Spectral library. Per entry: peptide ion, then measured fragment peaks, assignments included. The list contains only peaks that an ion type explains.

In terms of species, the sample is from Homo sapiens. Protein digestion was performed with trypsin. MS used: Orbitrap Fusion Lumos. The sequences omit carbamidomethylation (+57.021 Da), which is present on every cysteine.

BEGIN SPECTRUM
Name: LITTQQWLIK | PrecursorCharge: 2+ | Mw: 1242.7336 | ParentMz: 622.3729
m/z (Th)   RA         annotation
--------------------------------
129.102    5.9        y1-H2O+
130.086    8.2        y1-NH3+
147.112    13.5       y1+
159.091    7.6        imm W
175.107    4.5        internal TT-CO
185.092    4.7        internal TT-H2O
199.180    82.6       a2+
203.102    3.0        internal TT
215.139    3.3        internal IT
227.175    25.8       b2+
257.124    3.0        internal QQ
260.197    7.6        y2+
315.144    3.6        internal QW
328.224    3.5        b3+
373.281    6.4        y3+
428.229    3.1        internal QWL
459.216    3.3        internal TTQQ
559.361    8.7        y4+
613.365    4.3        parent-H2O++
670.399    3.4        y5-NH3+
687.418    9.8        y5+
815.478    13.7       y6+
853.461    3.6        b7-H2O+
871.474    6.3        b7+
916.525    23.1       y7+
1000.539   5.9        y8-NH3+
1017.568   100.0      y8+
1130.655   5.0        y9+
END SPECTRUM
Confidence: 99%